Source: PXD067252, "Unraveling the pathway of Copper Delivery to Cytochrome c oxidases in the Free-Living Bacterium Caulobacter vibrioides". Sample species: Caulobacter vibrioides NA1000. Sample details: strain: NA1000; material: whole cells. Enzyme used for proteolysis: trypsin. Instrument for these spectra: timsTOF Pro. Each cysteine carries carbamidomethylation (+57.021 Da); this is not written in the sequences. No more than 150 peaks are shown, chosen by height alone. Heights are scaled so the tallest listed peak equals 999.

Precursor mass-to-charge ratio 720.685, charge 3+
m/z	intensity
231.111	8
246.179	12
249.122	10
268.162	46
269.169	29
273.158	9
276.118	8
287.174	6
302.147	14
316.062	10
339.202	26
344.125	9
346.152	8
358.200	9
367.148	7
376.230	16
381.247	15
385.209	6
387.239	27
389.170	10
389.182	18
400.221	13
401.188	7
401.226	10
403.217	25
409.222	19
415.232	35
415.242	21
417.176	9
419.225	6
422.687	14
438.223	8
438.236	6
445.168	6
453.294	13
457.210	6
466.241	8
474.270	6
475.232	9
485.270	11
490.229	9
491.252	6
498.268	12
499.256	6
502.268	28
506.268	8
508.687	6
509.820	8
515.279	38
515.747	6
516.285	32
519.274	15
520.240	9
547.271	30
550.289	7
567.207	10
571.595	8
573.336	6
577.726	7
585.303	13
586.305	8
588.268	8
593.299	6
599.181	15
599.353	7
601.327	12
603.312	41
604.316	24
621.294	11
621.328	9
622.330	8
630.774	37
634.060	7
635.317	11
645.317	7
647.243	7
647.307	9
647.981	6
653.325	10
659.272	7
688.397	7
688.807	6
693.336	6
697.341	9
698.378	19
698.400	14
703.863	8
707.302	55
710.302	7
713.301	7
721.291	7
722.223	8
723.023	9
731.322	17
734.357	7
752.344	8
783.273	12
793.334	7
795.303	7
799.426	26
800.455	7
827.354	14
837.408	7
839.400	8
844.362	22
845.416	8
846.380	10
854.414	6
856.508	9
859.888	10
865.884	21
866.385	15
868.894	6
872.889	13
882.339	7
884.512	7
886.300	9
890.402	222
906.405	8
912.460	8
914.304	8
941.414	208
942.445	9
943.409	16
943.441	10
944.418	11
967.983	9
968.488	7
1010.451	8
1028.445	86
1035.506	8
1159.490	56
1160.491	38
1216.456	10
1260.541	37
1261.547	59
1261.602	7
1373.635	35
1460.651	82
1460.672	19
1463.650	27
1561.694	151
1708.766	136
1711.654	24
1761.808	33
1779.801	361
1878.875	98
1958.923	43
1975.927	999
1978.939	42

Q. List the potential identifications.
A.
#1 ALPVAFTSLTMSPHCGDEVK - 0.99

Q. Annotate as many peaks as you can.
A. y(18) at 1975.927, y(16) at 1779.801, y(16)++ at 890.402, y(8) at 941.414, y(14) at 1561.694, y(15) at 1708.766, y(17) at 1878.875, y(9) at 1028.445, y(13) at 1460.651, y(10) at 1159.490, y(6) at 707.302, internal PVAFTS at 603.312, y(10) iso1 at 1160.491, y(11) at 1260.541, y(11)++ at 630.774, internal PVAF at 415.232, y(12) at 1373.635, y(16)-H2O at 1761.808, internal PVAFT at 516.285, y(5) at 547.271, internal TSLT at 403.217, internal PVAFTS iso1 at 604.316, y(7) at 844.362, b(4) at 381.247, y(7)++ at 422.687, y(2) at 246.179, internal FT at 249.122, y(15)-NH3++ at 846.380, y(3)-NH3 at 358.200, internal FT-H2O at 231.111, b(6) at 599.353, internal VAFT at 419.225

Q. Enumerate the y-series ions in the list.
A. y2, y5, y6, y7, y8, y9, y10, y11, y12, y13, y14, y15, y16, y17 and y18.